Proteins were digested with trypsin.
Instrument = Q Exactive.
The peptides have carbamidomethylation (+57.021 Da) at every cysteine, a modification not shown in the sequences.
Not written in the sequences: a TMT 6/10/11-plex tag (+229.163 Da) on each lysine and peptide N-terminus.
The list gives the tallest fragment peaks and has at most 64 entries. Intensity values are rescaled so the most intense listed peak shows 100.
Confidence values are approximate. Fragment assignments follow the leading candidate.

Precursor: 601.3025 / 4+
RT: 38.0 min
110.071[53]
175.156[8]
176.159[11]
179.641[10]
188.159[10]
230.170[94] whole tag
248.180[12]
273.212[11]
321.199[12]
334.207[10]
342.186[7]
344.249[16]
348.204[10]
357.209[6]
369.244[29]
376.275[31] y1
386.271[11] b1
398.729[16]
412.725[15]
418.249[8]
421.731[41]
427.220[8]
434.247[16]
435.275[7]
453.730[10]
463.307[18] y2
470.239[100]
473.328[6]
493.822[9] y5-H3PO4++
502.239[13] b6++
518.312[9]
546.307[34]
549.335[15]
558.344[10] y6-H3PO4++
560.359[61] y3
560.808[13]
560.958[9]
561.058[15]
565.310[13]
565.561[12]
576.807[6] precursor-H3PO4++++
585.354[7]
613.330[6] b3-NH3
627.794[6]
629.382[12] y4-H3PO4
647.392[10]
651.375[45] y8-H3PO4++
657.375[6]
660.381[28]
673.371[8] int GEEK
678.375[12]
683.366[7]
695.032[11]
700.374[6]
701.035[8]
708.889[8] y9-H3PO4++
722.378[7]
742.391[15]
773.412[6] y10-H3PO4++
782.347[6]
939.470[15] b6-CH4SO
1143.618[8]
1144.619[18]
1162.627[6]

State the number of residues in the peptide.
14 residues long.

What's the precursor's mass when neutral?
2401.181 Da; that is (m/z − 1.00728) times 4.

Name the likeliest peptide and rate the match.
RPM[Oxidation]EEDGEEKS[Phospho]PSK (high)

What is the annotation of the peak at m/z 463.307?
The peak at m/z 463.307 belongs to y2, i.e. the last 2 residues (SK), charge 1+.